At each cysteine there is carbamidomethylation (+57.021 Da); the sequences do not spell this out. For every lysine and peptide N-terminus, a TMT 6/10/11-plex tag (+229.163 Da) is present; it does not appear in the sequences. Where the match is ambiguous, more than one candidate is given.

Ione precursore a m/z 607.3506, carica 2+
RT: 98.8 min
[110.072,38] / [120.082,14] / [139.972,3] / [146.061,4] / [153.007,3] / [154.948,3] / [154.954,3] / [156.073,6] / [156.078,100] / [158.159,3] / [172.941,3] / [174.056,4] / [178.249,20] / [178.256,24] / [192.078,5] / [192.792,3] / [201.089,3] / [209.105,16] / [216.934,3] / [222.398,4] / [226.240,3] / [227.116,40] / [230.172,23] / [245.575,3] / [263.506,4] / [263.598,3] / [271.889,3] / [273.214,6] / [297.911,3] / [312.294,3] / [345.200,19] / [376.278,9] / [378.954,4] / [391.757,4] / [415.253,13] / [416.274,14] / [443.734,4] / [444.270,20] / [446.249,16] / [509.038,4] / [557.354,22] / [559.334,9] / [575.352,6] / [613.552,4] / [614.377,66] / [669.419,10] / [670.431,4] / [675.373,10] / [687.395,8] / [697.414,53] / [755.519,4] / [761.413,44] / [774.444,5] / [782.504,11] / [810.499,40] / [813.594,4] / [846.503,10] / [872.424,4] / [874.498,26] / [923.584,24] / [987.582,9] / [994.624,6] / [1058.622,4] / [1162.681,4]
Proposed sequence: DVLGM(+15.99)LIAH
Confidence: 0.99
PTMs: oxidation on M5
Theoretical neutral mass: 1212.6739 Da
Precursor mass error: +10.5 ppm
Matched intensity: 69%
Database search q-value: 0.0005
Protein: 60 kDa chaperonin (Dhaf_0735, B8FW13)
Precursor neutral mass: 1212.687 Da
What each peak is:
[110.072,38] imm. H / [120.082,14] unknown / [139.972,3] unknown / [146.061,4] unknown / [153.007,3] unknown / [154.948,3] unknown / [154.954,3] unknown / [156.073,6] unknown / [156.078,100] y1 / [158.159,3] unknown / [172.941,3] unknown / [174.056,4] unknown / [178.249,20] unknown / [178.256,24] unknown / [192.078,5] unknown / [192.792,3] unknown / [201.089,3] unknown / [209.105,16] y2-H2O / [216.934,3] unknown / [222.398,4] unknown / [226.240,3] unknown / [227.116,40] y2 / [230.172,23] cleaved tag / [245.575,3] unknown / [263.506,4] unknown / [263.598,3] unknown / [271.889,3] unknown / [273.214,6] unknown / [297.911,3] unknown / [312.294,3] unknown / [345.200,19] b1 / [376.278,9] unknown / [378.954,4] unknown / [391.757,4] unknown / [415.253,13] unknown / [416.274,14] a2 / [443.734,4] unknown / [444.270,20] b2 / [446.249,16] unknown / [509.038,4] unknown / [557.354,22] b3 / [559.334,9] unknown / [575.352,6] p-CH4SO++ / [613.552,4] unknown / [614.377,66] b4 / [669.419,10] unknown / [670.431,4] unknown / [675.373,10] unknown / [687.395,8] unknown / [697.414,53] b5-CH4SO / [755.519,4] unknown / [761.413,44] b5 / [774.444,5] unknown / [782.504,11] unknown / [810.499,40] b6-CH4SO / [813.594,4] unknown / [846.503,10] a6 / [872.424,4] unknown / [874.498,26] b6 / [923.584,24] b7-CH4SO / [987.582,9] b7 / [994.624,6] b8-CH4SO / [1058.622,4] b8 / [1162.681,4] unknown

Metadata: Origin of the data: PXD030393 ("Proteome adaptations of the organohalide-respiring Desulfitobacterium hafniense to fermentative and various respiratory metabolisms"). The sample was obtained from Desulfitobacterium hafniense DCB-2. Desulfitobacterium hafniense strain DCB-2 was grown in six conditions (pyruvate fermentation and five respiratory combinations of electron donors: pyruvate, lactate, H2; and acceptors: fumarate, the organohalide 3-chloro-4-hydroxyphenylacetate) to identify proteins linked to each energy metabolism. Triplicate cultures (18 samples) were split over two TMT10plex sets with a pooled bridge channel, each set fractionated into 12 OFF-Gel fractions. Experimental condition: strain: DCB-2; material: cells; extract: OFF-Gel peptide fraction; fraction: 03. Protease: trypsin. Tandem mass spectra were obtained on Orbitrap Fusion Lumos by means of HCD fragmentation.